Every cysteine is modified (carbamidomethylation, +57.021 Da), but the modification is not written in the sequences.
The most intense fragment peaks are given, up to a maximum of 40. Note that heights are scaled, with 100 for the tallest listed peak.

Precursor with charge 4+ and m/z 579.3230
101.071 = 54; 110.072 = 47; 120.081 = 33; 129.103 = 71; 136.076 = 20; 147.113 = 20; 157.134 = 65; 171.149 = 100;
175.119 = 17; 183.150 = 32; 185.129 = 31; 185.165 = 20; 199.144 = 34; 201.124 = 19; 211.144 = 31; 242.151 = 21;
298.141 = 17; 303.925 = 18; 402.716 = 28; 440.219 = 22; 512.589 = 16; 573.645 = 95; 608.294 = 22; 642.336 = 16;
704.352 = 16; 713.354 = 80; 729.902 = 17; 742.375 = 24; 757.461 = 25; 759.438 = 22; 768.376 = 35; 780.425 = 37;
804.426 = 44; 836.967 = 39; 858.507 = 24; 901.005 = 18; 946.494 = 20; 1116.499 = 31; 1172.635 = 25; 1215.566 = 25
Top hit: VVDSLQLTGTKPVATPVDW[Dioxidation]KK
Est. probability: 40%
Measured neutral mass: 2313.263 Da
Fragment annotation:
101.071 = 54 immonium Q; 110.072 = 47 unassigned; 120.081 = 33 unassigned; 129.103 = 71 y1-H2O; 136.076 = 20 unassigned; 147.113 = 20 y1; 157.134 = 65 unassigned; 171.149 = 100 a2;
175.119 = 17 unassigned; 183.150 = 32 unassigned; 185.129 = 31 unassigned; 185.165 = 20 unassigned; 199.144 = 34 b2; 201.124 = 19 unassigned; 211.144 = 31 unassigned; 242.151 = 21 unassigned;
298.141 = 17 unassigned; 303.925 = 18 unassigned; 402.716 = 28 y6++; 440.219 = 22 unassigned; 512.589 = 16 unassigned; 573.645 = 95 unassigned; 608.294 = 22 unassigned; 642.336 = 16 unassigned;
704.352 = 16 unassigned; 713.354 = 80 unassigned; 729.902 = 17 y13++; 742.375 = 24 unassigned; 757.461 = 25 unassigned; 759.438 = 22 unassigned; 768.376 = 35 unassigned; 780.425 = 37 y14++;
804.426 = 44 y6; 836.967 = 39 y15++; 858.507 = 24 unassigned; 901.005 = 18 y16++; 946.494 = 20 unassigned; 1116.499 = 31 unassigned; 1172.635 = 25 y10; 1215.566 = 25 unassigned

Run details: In terms of species, the sample is from Mus musculus. Sample conditions: genotype: wild type; health: healthy. The sample was digested using trypsin. Instrument used: Q Exactive HF-X. Fragmentation used: HCD.